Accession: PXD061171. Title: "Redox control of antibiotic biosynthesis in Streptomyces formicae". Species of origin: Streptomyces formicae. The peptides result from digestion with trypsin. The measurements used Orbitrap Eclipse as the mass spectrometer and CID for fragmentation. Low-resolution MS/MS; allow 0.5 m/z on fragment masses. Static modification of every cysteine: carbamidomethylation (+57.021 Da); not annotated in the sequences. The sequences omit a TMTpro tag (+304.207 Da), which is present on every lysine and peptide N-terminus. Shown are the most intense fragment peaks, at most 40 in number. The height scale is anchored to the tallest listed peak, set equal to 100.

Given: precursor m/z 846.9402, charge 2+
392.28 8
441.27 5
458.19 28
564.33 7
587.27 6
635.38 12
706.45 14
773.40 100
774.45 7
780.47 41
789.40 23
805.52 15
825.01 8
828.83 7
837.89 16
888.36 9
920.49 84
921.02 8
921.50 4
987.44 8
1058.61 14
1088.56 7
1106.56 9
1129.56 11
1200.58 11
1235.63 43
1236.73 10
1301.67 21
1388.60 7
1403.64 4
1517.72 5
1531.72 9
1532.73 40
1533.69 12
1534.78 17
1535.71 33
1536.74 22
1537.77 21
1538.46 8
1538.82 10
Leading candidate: STAAAVDSVEPARD (99%)
Modified residues: only the fixed ones
Formula: C64[13C]7H118N18[15N]2O27
Theoretical neutral mass: 1691.8651 Da
Mass error: +0.5 ppm
Matched intensity: 68%
Protein's organism: Streptomyces formicae
Observed mass: 1691.866 Da
Annotated peaks:
392.28 8 b(1)
441.27 5 y(4)-NH3
458.19 28 y(4)
564.33 7 b(3)
587.27 6 y(5)
635.38 12 b(4)
706.45 14 b(5)
773.40 100 y(7)
774.45 7 y(7) isotope
780.47 41 b(13)²⁺
789.40 23 none
805.52 15 b(6)
825.01 8 none
828.83 7 none
837.89 16 precursor-H2O²⁺
888.36 9 y(8)
920.49 84 b(7)
921.02 8 none
921.50 4 none
987.44 8 y(9)
1058.61 14 y(10)
1088.56 7 b(9)-H2O
1106.56 9 b(9)
1129.56 11 y(11)
1200.58 11 y(12)
1235.63 43 b(10)
1236.73 10 b(10) isotope
1301.67 21 y(13)
1388.60 7 none
1403.64 4 b(12)
1517.72 5 none
1531.72 9 none
1532.73 40 none
1533.69 12 none
1534.78 17 none
1535.71 33 none
1536.74 22 none
1537.77 21 none
1538.46 8 none
1538.82 10 none